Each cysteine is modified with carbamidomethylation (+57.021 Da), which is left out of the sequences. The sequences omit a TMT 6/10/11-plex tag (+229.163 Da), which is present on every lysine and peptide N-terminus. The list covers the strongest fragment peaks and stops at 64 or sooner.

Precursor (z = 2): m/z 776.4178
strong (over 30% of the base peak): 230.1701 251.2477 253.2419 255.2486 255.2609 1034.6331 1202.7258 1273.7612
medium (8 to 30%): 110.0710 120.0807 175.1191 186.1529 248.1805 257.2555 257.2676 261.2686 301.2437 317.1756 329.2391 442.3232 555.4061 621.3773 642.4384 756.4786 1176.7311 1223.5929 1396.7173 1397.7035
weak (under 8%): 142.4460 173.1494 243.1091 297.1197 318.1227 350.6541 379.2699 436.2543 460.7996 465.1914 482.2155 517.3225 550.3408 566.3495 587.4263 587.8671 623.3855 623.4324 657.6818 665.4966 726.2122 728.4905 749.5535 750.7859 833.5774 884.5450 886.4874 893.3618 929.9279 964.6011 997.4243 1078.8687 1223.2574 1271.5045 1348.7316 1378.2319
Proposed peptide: VLLSNQWFCR
Conf.: 99%
Other candidates: nothing close
Mods: only the fixed ones
Precursor mass error: -1.3 ppm
Explained intensity: 25%
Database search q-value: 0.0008
Protein's organism: Cyprinodon variegatus
Measured neutral mass: 1550.821 Da
Residues whose order the peaks leave open: F8-C9
Annotation: 230.1701 cleaved tag, 329.2391 b1, 301.2437 a1, 175.1191 y1, 442.3232 b2, 120.0807 immonium F, 555.4061 b3, 1223.5929 y9, 756.4786 b5, 642.4384 b4, 997.4243 y7, 318.1227 y2-NH3, 482.2155 y3, 893.3618 y6-NH3, 884.5450 b6, 465.1914 y3-NH3, 728.4905 a5

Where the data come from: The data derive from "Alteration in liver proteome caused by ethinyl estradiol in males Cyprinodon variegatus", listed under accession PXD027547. Organism of origin: Cyprinodon variegatus. Sample conditions: run type: fraction series; material: liver; sex: male; TMT mix: 5 ethinyl estradiol 100 ng/L pools and 5 solvent control (DMSO) pools; time: 7 days exposure. The digestion used trypsin. MS used: LTQ Orbitrap Elite.